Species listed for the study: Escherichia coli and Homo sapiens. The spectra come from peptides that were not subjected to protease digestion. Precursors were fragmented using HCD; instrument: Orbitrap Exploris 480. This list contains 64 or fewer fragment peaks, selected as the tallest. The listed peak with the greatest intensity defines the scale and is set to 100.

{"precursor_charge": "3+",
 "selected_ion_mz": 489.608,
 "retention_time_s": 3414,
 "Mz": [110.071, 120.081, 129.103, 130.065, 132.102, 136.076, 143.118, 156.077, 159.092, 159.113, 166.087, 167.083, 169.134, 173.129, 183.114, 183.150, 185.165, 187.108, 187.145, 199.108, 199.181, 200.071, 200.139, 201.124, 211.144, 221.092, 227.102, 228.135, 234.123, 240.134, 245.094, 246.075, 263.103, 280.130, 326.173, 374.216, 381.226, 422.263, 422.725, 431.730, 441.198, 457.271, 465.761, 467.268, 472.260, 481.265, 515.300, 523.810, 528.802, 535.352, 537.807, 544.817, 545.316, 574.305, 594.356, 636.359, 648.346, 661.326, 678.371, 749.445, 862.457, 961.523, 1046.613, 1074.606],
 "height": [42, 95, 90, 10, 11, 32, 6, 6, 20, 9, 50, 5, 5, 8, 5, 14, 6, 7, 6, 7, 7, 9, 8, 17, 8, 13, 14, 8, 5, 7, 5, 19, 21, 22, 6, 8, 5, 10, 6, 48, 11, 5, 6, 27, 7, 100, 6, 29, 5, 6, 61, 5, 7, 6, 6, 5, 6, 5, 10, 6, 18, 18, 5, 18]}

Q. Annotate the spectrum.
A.
mz,ion
166.087,y1
280.130,y2
422.263,b3
374.216,b6^2+
862.457,b7
431.730,b7^2+
961.523,b8
481.265,b8^2+
1074.606,b9
537.807,b9^2+
263.103,y2-NH3
422.725,b7-H2O^2+
472.260,b8-H2O^2+
528.802,b9-H2O^2+
1046.613,a9
199.108,internal PE-CO
200.139,internal IN-CO
227.102,internal PE
228.135,internal IN
326.173,internal PEV
441.198,internal PEVD
110.071,immonium H
120.081,immonium F

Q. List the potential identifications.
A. RKHPEVDVLINF
Reliability: high, 98%

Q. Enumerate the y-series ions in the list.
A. y1 and y2.